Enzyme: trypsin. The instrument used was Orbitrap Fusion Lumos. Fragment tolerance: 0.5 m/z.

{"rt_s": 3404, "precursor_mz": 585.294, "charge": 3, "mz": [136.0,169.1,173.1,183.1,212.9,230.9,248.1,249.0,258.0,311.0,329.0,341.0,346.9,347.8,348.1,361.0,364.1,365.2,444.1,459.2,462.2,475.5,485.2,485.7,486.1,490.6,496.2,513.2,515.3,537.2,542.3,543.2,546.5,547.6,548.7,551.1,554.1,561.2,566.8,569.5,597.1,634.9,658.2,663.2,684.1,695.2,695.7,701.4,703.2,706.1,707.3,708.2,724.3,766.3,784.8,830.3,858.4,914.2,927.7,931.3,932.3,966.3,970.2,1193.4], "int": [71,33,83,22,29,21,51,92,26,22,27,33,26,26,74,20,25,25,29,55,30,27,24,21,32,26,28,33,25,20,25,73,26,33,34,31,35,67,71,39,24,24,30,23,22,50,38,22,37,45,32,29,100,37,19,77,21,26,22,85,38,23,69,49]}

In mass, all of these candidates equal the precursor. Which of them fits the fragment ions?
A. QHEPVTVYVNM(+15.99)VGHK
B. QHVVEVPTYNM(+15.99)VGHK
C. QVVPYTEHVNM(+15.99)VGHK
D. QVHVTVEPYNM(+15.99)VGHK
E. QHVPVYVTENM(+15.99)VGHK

Choice E, QHVPVYVTENM(+15.99)VGHK. Tally of matched b and y ions: 5 for A, 8 for B, 4 for C, 7 for D and 15 for E.

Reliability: 99%
Peaks accounted for: 136.0 immonium Y, 183.1 b3^2+, 248.1 b2-H2O, 249.0 b2-NH3, 311.0 y8^3+, 341.0 y3, 348.1 b3-NH3, 444.1 b4-H2O, 462.2 b4, 561.2 b5, 597.1 y10^2+, 658.2 b11^2+, 695.2 y12^2+, 701.4 y6, 724.3 b6, 830.3 y7, 931.3 y8, 932.3 y8 iso1, 1193.4 y10